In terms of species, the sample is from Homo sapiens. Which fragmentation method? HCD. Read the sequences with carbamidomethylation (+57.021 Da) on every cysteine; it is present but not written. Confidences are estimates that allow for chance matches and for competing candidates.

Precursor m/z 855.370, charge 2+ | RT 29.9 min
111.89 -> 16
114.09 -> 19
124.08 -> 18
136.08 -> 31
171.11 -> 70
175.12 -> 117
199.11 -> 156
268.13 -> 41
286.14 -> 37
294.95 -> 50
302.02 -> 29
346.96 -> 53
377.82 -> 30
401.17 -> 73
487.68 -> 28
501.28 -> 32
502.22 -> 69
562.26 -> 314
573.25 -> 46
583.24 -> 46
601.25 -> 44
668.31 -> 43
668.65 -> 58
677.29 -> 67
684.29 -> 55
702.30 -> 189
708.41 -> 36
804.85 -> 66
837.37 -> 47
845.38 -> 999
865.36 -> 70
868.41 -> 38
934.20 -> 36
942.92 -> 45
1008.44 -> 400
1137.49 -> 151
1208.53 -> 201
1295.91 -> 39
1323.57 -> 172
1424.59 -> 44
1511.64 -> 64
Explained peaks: 175.12 [y1]; 562.26 [y6]; 677.29 [y7]; 845.38 [y9]; 1008.44 [y10]; 1137.49 [y11]; 1208.53 [y12]; 1323.57 [y13]; 1424.59 [y14]; 1511.64 [y15]; 804.85 [y16^2+]; 199.11 [b2]; 286.14 [b3]; 502.22 [b5]; 573.25 [b6]; 702.30 [b7]; 865.36 [b8]; 268.13 [b3-H2O]; 684.29 [b7-H2O]; 171.11 [a2]; 837.37 [a8]; 401.17 [int. PSTD]; 601.25 [int. PSTDAE]; 136.08 [imm. Y]
Top candidate: TPSTDAEYPAN[Deamidated]GSGADR
Estimated confidence: 0.99
Other candidates: n/a
Modifications: deamidation on N11
Molecular formula: C69H104N20O31
Matched intensity: 85%
From protein: Cytoplasmic protein NCK2 (NCK2, O43639)
Location: 92-108
Measured neutral mass: 1708.725 Da